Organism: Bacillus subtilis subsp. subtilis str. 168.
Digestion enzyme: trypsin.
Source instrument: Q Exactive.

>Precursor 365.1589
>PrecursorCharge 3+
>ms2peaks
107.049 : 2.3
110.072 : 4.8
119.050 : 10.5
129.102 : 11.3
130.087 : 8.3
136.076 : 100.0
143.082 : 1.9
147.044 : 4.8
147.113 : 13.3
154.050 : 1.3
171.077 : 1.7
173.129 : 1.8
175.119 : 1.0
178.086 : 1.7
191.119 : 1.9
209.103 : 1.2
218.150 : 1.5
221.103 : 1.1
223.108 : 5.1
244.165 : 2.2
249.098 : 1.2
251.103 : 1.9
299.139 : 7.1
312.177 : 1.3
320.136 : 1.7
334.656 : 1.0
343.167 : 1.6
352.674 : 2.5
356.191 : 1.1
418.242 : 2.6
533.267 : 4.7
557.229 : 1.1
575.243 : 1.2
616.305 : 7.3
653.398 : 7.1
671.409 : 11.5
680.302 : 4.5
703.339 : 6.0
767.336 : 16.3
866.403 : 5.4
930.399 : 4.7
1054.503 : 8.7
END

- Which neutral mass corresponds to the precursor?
  1092.455 Da, obtained as 3 × (m/z − 1.00728).

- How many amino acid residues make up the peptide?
  Peptide length = 8 residues.

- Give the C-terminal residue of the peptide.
  K, that is, lysine.

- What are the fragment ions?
  y1 = 147.11, y3 = 418.24, y4 = 533.27, y5 = 680.30, y6 = 767.34, y7 = 930.40, y1-H2O = 129.10, y1-NH3 = 130.09, y5-CH4SO = 616.31, y6-CH4SO = 703.34, y7-CH4SO = 866.40, a2 = 299.14, internal YS-CO = 223.11, internal YS = 251.10, Y immonium = 136.08

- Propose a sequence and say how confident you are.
  YYSM(+15.99)DRDK
Reliability: 0.99
Other possibilities: n/a

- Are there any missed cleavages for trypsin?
  The missed-cleavage count is 1, with no cut after R6.

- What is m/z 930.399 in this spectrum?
  The peak at m/z 930.399 belongs to y7, i.e. the last 7 residues (YSMDRDK), charge 1+.

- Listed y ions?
  y1, y3, y4, y5, y6 and y7.